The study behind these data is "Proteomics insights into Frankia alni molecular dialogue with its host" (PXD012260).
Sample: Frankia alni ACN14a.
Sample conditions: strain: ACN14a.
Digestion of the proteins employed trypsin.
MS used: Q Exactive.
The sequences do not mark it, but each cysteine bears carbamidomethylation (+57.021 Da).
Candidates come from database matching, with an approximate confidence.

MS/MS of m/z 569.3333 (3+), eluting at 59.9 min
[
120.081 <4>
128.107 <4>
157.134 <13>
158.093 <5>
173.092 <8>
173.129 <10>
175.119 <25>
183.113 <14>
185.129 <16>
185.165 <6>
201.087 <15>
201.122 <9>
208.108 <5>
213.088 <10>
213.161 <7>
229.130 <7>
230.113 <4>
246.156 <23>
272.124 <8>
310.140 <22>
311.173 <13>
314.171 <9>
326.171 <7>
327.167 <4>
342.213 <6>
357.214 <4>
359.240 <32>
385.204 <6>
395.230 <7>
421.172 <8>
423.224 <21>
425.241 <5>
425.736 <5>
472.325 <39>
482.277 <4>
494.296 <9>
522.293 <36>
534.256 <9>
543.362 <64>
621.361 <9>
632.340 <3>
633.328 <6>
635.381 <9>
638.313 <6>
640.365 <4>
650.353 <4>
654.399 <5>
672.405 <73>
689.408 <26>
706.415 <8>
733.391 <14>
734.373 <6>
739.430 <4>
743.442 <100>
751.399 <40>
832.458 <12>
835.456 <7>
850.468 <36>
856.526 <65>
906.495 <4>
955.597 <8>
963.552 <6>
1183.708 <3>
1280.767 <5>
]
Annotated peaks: y7 at 743.44 | y6 at 672.41 | y8 at 856.53 | y5 at 543.36 | b7 at 751.40 | y4 at 472.33 | b8 at 850.47 | int(PPDLV) at 522.29 | y3 at 359.24 | y13^2+ at 689.41 | y1 at 175.12 | y2 at 246.16 | int(PPD) at 310.14 | int(PPDL) at 423.22 | int(LA) at 185.13 | int(AE) at 201.09 | b2-H2O at 183.11 | b7-H2O at 733.39 | int(LA-CO) at 157.13 | b3-H2O at 311.17 | b8-H2O at 832.46 | a2 at 173.13 | int(PD) at 213.09 | int(PPDLVL) at 635.38 | int(LAE) at 314.17 | b2 at 201.12 | int(AE-CO) at 173.09 | int(AEA) at 272.12 | y9 at 955.60 | y2-NH3 at 229.13 | int(PDL) at 326.17 | int(LV) at 213.16 | b7-NH3 at 734.37 | b6 at 638.31 | b9 at 963.55 | int(LV-CO) at 185.17 | y3-NH3 at 342.21 | y12 at 1280.77 | y6-H2O at 654.40 | int(PDLV) at 425.24 | y1-NH3 at 158.09 | int(TQ) at 230.11 | int(TQP) at 327.17 | y11 at 1183.71
Proposed peptides:
1. VTQPPDLVLAEALLAR (0.99)
Modifications: none | Elemental formula: C77H132N20O23 | Calculated monoisotopic mass: 1704.9774 Da | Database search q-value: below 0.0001 | From protein: 2-C-methyl-D-erythritol 4-phosphate cytidylyltransferase (ispD, Q0RBN7) | Species: Frankia alni | Order not fixed by the main ion series: V1-T2